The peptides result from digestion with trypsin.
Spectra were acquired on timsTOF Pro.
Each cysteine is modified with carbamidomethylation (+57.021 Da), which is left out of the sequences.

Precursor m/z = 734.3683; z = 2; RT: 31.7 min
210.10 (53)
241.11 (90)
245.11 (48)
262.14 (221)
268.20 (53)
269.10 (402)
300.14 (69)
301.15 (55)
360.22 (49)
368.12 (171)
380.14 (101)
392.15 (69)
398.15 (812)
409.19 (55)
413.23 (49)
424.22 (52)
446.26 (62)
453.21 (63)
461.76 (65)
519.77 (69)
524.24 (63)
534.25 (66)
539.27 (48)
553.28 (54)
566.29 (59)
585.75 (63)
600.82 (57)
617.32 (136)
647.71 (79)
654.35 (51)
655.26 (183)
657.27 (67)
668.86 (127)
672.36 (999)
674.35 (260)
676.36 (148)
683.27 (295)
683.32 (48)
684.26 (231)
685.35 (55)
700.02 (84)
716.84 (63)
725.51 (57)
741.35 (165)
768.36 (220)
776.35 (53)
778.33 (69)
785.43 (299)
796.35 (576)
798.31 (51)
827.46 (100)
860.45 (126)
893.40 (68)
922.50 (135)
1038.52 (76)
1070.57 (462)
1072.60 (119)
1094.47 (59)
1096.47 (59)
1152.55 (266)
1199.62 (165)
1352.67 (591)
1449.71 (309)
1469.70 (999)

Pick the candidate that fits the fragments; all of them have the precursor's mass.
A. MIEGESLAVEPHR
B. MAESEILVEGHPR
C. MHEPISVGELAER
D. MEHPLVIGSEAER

Candidate C. The matched b and y ions number 1 for A, 1 for B, 8 for C and 4 for D.

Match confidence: 99%
Peaks accounted for: {"y5": 617.32, "y6": 674.35, "y8": 860.45, "y10": 1070.57, "y11": 1199.62, "y12^2": 668.86, "b2": 269.10, "b3": 398.15, "b3-H2O": 380.14, "a2": 241.11}
Further peaks fit a co-eluting peptide: DSIDDHLPEAIDK (2+, m/z 734.35): y2 262.14, y4 446.26, y6 672.36, b7 796.35, b8 893.40, y8 922.50, y10 1152.55, y12 1352.67